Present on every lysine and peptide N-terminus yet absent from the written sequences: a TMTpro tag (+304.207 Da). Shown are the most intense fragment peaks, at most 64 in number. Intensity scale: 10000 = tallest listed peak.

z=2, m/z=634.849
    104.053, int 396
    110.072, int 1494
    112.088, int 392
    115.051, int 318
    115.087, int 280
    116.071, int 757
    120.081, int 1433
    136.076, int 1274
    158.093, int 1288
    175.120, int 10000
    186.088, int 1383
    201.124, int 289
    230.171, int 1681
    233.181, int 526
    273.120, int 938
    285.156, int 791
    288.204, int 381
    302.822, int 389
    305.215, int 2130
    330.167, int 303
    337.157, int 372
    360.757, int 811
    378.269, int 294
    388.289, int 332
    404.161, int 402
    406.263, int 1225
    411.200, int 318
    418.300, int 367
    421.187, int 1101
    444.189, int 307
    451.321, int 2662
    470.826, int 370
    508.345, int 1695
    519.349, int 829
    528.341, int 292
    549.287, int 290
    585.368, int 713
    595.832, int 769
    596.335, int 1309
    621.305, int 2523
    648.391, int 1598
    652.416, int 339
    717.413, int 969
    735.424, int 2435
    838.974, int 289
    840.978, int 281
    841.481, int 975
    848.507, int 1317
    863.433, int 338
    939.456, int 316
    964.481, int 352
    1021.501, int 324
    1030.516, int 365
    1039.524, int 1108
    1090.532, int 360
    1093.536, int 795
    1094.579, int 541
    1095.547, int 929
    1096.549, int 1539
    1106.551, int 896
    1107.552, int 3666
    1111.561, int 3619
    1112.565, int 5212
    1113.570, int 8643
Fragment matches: 175.120 = y1, 421.187 = y3, 621.305 = y5, 863.433 = y7, 406.263 = b1, 519.349 = b2, 648.391 = b3, 735.424 = b4, 848.507 = b5, 1094.579 = b7, 158.093 = y1-NH3, 273.120 = y2-NH3, 404.161 = y3-NH3, 717.413 = b4-H2O, 378.269 = a1, 330.167 = internal IES, 104.053 = Imm-M, 112.088 = Imm-R-NH3, 305.215 = intact tag
Suggested sequence: TIESLMDR [0.99]
Chemical formula: C47[13C]7H94N12[15N]2O18S | Monoisotopic mass: 1267.6767 Da | Stretches of unproven order: M6-D7

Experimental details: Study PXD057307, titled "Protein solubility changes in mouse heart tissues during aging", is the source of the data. The sample was prepared from Mus musculus. Recorded for this sample: material: heart tissue; fraction: 31. Proteins were cut into peptides with trypsin. Run on Q Exactive HF, fragmented with HCD.